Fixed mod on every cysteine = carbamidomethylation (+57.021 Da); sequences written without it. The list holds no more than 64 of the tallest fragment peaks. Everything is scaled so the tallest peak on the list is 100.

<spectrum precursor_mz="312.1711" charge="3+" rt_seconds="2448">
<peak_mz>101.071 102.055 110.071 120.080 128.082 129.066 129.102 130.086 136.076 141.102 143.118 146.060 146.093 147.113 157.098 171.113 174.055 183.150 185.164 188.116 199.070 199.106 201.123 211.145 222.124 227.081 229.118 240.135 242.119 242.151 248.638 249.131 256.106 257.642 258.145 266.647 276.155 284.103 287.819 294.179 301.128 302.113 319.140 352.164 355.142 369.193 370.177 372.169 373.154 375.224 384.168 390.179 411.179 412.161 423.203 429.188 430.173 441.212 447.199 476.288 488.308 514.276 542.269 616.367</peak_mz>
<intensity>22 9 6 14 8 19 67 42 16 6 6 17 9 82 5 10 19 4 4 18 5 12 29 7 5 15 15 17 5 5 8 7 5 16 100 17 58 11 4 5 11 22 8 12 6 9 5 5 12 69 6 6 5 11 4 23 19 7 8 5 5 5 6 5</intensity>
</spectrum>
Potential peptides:
1. QW(kyn)AGLVEK 90%
Modifications: oxidation to kynurenine on W2 | Calculated mass: 933.4920 Da | Mass error: -0.5 ppm | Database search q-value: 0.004 | From protein: Apolipoprotein E (APOE, P02649) | Residues: 293-300 | Species: Homo sapiens | Neutral mass: 933.491 Da
Interpreted peaks: 101.07: a1 | 102.06: imm(E) | 129.07: AG internal | 129.10: y1-H2O | 130.09: y1-NH3 | 143.12: GL-CO internal | 147.11: y1 | 171.11: GL internal | 188.12: y3++ | 201.12: VE-CO internal | 229.12: VE internal | 242.15: AGL internal | 258.15: y2-H2O | 276.16: y2 | 301.13: b2-H2O | 302.11: b2-NH3 | 319.14: b2 | 372.17: b3-H2O | 373.15: b3-NH3 | 375.22: y3 | 390.18: b3 | 429.19: b4-H2O | 430.17: b4-NH3 | 447.20: b4 | 488.31: y4 | 542.27: b5-H2O | 616.37: y6

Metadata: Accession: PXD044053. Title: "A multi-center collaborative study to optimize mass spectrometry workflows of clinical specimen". This one is from Homo sapiens. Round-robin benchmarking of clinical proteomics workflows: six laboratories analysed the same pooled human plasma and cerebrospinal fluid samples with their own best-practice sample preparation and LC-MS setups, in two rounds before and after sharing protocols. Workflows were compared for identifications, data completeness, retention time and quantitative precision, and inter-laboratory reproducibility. The proteins had been digested by trypsin. Fragmentation type: HCD.